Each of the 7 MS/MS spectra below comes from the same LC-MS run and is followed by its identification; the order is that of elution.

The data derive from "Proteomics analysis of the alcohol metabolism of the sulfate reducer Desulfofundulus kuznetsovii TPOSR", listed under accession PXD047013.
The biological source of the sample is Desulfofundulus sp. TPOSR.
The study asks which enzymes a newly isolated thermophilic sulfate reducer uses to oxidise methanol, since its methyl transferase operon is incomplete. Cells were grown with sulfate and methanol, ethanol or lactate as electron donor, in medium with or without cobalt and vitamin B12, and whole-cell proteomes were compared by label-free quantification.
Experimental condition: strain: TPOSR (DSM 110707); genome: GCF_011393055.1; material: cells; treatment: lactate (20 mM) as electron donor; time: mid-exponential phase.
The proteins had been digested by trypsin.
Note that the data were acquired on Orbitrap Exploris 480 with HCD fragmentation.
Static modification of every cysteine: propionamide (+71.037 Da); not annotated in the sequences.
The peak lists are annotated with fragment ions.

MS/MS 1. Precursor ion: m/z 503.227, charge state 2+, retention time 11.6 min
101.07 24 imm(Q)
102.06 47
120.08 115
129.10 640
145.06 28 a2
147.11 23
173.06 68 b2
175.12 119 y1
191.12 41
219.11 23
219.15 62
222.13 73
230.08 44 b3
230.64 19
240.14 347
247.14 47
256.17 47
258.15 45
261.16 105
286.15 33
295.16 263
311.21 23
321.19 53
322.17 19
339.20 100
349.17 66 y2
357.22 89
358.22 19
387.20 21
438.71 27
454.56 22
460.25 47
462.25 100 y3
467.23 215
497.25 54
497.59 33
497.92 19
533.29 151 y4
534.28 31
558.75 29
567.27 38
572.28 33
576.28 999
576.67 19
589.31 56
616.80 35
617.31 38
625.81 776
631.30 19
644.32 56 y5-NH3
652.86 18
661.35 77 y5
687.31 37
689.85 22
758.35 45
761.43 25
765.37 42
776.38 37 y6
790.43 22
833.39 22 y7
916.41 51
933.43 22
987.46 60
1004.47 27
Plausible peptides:
1) DGGDQALCR (0.90)

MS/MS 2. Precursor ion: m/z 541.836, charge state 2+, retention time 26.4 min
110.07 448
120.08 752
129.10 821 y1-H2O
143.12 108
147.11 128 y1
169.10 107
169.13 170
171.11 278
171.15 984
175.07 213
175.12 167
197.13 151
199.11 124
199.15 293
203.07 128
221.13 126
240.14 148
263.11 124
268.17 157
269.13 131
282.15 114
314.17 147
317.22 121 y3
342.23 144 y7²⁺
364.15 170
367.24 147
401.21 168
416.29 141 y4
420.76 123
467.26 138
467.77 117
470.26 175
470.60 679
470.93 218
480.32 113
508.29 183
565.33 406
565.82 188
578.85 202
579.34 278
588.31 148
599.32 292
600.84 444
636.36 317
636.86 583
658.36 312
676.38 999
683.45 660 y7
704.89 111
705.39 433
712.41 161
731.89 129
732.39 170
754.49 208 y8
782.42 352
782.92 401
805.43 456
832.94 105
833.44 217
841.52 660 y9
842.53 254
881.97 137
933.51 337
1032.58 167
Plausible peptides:
1) AGISAPAVVLGK (0.90)

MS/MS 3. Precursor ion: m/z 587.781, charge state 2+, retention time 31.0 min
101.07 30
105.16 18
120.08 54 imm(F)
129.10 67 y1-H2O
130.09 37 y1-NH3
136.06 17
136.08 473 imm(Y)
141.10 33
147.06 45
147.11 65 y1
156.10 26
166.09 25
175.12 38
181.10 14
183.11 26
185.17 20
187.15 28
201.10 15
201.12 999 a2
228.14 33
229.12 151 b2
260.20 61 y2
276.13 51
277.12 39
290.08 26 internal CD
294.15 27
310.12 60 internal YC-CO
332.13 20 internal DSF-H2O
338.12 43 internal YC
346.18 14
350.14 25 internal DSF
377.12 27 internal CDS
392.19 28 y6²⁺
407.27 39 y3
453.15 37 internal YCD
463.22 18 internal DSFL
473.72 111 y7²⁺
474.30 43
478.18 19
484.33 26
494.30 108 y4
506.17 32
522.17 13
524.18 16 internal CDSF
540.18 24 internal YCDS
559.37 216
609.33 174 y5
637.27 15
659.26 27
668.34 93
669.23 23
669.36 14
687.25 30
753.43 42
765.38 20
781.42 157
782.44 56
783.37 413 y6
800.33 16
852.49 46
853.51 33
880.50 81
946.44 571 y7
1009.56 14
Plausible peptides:
1) DIYCDSFLK (0.99)

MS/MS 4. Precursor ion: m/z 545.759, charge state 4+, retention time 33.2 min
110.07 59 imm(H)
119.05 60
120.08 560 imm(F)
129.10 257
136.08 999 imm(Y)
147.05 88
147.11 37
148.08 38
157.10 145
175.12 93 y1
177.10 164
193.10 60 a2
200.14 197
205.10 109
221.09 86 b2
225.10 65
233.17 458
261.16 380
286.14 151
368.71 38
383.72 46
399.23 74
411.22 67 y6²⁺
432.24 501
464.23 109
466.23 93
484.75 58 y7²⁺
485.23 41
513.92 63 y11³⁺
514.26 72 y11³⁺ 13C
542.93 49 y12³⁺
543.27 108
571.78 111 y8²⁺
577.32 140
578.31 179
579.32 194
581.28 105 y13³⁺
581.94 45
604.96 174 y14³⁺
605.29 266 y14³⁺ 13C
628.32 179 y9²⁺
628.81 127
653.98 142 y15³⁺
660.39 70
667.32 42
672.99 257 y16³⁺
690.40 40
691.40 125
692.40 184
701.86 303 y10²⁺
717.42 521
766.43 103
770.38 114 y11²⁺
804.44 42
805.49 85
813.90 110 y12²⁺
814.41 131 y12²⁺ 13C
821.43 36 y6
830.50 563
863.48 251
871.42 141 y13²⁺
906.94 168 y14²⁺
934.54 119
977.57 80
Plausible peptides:
1) YGFADSHFICFPYETRR (0.99)
Probably mixed in: GVELIIGMTR, charge 2, m/z 544.81; its peaks: b2 at 157.10, b3 at 286.14, b4 at 399.23, y4 at 464.23, y5 at 577.32, y6 at 690.40

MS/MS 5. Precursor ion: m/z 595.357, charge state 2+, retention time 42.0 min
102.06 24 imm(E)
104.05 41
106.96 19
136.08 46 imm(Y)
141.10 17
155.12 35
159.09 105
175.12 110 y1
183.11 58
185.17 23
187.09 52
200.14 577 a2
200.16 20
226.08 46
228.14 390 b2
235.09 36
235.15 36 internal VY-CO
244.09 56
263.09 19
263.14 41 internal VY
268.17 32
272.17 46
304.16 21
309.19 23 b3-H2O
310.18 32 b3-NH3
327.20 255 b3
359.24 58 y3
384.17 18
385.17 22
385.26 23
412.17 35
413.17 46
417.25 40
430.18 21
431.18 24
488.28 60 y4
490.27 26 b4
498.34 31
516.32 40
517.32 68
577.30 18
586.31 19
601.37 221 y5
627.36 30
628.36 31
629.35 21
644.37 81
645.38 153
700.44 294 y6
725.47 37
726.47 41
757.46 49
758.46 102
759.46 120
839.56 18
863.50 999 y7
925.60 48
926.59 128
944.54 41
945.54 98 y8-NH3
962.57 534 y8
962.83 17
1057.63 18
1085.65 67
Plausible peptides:
1) NLVYVLEAIR (0.90)
Probably mixed in: ENWLQVLER, charge 2, m/z 593.82; its peaks: b2 at 244.09, y2 at 304.16, y3 at 417.25, b3 at 430.18, y4 at 516.32, y5 at 644.37, y6 at 757.46

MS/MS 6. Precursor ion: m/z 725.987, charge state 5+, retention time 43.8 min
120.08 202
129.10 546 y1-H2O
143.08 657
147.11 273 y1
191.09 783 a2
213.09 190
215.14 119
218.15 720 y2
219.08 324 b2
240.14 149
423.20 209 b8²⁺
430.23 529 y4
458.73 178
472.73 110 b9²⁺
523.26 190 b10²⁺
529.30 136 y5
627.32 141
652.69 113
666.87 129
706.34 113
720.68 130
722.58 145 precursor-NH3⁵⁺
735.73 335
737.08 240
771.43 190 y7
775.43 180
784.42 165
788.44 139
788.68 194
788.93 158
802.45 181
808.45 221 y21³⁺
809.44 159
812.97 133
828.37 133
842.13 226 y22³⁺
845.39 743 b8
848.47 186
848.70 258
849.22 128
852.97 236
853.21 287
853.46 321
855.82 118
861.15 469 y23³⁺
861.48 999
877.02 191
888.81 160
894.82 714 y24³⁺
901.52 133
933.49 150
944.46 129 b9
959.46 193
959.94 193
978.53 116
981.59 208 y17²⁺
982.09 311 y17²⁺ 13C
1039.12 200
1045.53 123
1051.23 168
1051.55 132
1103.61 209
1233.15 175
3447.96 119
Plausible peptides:
1) SMEKPGTNVTGTTDMNPIKEQLQLLKELVPDAK (0.90)

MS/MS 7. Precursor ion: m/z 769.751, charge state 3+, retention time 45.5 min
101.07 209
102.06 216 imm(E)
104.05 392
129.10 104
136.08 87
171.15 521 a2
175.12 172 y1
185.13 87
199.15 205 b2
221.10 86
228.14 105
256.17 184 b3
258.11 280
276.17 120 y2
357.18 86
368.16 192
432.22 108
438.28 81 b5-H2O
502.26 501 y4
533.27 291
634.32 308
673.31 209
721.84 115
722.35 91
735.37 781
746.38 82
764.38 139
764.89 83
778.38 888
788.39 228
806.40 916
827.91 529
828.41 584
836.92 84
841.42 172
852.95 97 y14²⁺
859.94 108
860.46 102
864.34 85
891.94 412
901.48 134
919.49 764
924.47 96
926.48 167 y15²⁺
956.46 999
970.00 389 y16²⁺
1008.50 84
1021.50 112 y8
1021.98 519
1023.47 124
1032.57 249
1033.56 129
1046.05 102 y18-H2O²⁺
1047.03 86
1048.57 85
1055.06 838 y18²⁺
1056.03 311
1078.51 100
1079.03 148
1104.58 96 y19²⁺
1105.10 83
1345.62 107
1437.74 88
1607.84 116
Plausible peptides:
1) VVGLSFVDVLEKFEKDPETR (0.99)